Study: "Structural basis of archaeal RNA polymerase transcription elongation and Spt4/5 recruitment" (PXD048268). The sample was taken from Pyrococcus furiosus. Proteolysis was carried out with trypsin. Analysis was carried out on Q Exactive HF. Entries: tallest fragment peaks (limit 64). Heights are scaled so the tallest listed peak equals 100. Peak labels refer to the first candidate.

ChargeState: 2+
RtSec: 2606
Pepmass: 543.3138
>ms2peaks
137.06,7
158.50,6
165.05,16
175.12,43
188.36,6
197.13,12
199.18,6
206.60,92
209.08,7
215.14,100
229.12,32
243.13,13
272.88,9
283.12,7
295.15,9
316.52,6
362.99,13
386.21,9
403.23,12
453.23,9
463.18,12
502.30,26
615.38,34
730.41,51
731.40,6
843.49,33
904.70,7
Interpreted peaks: 175.12 y1; 730.41 y6; 843.49 y7; 243.13 b2; 215.14 a2
Leading candidate: EILLLEEAR
Est. probability: 0.45